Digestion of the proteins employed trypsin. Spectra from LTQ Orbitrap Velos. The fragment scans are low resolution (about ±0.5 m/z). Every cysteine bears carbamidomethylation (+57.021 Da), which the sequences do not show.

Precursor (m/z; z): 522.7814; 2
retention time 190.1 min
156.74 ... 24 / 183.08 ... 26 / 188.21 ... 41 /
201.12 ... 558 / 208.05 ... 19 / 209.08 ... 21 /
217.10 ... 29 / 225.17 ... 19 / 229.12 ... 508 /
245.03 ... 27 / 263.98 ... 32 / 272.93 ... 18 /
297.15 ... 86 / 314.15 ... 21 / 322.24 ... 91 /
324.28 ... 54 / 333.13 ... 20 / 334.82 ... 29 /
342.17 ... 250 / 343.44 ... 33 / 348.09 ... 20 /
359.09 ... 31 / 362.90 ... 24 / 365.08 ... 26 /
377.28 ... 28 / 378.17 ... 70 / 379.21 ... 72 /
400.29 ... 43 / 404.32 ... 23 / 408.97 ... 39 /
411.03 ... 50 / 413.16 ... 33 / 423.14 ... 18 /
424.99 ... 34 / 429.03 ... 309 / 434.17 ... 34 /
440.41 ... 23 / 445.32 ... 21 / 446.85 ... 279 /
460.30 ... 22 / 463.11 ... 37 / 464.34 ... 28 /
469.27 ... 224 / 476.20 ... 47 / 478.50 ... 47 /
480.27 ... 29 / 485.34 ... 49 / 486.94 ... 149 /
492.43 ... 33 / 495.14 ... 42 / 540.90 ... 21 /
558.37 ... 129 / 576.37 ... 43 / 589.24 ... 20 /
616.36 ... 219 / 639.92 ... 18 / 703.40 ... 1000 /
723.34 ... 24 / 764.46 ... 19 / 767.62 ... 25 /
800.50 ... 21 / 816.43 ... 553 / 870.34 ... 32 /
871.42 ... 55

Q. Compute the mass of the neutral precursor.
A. Taking the proton mass 1.00728 off the m/z and then multiplying by 2 gives 1043.548 Da.

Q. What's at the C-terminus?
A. R = arginine.

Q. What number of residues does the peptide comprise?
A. Peptide length = 8 residues.

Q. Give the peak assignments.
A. 322.24 -> y2; 469.27 -> y3; 616.36 -> y4; 703.40 -> y5; 816.43 -> y6; 229.12 -> b2; 342.17 -> b3; 576.37 -> b5; 723.34 -> b6; 324.28 -> b3-H2O; 558.37 -> b5-H2O; 201.12 -> a2; 314.15 -> a3

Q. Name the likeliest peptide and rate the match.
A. DLLSFFFR - 0.99